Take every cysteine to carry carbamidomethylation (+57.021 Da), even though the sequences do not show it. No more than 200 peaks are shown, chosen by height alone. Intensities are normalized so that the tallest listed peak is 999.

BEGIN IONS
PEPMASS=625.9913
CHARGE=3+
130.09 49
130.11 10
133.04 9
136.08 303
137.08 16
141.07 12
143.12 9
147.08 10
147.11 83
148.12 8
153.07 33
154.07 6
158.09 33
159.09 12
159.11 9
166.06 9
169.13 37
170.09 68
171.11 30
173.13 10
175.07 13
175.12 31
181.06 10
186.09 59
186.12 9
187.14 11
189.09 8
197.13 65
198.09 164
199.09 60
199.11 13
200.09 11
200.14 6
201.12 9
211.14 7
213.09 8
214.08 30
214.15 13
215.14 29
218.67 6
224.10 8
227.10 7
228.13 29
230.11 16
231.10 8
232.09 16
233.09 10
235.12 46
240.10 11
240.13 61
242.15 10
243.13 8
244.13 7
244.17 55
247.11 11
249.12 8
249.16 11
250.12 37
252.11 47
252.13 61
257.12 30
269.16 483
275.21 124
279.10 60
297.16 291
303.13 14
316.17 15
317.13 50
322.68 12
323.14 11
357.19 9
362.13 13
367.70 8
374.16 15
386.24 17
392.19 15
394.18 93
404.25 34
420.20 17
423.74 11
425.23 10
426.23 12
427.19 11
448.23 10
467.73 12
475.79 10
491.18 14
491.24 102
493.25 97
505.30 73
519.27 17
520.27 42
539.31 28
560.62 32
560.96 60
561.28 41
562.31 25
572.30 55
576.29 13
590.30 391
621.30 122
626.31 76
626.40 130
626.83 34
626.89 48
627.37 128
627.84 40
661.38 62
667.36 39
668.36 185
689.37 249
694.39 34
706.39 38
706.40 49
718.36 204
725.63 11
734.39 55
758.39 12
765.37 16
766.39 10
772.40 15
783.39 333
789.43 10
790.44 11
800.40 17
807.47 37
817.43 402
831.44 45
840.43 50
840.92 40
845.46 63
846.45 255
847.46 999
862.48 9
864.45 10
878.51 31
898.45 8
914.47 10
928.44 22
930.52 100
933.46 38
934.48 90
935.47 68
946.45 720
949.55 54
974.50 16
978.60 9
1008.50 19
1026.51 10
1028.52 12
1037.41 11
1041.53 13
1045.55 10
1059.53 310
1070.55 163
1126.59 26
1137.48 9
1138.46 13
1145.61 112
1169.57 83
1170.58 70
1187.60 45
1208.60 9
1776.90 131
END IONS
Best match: VPHNAAVQIYDYTEKK
Assignment confidence: 99%
PTMs: none | Formula: C85H130N22O26 | Cleavages seen: 14 of 15 | Order not shown by the fragments: H3-N4
Identified fragments:
m/z 946.45: y7
m/z 817.43: b8
m/z 590.30: b6
m/z 783.39: y6
m/z 1059.53: y8
m/z 136.08: Imm-Y
m/z 689.37: b7
m/z 668.36: y5
m/z 1776.90: y15
m/z 275.21: y2
m/z 491.24: PHNAA internal
m/z 930.52: b9
m/z 394.18: HNAA internal
m/z 1169.57: y9-H2O
m/z 147.11: y1
m/z 505.30: y4
m/z 1170.58: y9-H2O isotope
m/z 197.13: b2
m/z 661.38: a7
m/z 279.10: YD internal
m/z 560.96: y14+++ isotope
m/z 186.09: NA internal
m/z 572.30: b6-H2O
m/z 840.43: y14++
m/z 130.09: y1-NH3
m/z 252.11: HN internal
m/z 235.12: PH internal
m/z 1187.60: y9
m/z 561.28: y14+++ 2nd isotope
m/z 840.92: y14++ isotope
m/z 169.13: a2
m/z 404.25: y3
m/z 158.09: NA-CO internal
m/z 560.62: y14+++
m/z 171.11: AV internal
m/z 257.12: NAA internal
m/z 228.13: VQ internal
m/z 562.31: a6
m/z 928.44: y7-H2O
m/z 420.20: PHNA internal
m/z 386.24: y3-H2O
m/z 800.40: b8-NH3
m/z 519.27: b5
m/z 137.08: Imm-Y isotope
m/z 765.37: y6-H2O
m/z 316.17: b3-H2O
m/z 392.19: y6++
m/z 214.15: QI-CO internal
m/z 1041.53: y8-H2O
m/z 323.14: HNA internal
m/z 448.23: b4
m/z 242.15: QI internal
m/z 789.43: a8
m/z 1208.60: b11
m/z 143.12: AV-CO internal
m/z 213.09: TE-H2O internal
m/z 231.10: TE internal
m/z 148.12: y1 isotope
m/z 200.14: VQ-CO internal

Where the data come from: Species: Nematostella vectensis. Digested with trypsin. Measurements were performed with Q Exactive as the instrument. Fragment peaks have been charge-reduced to 1+ wherever their charge could be determined.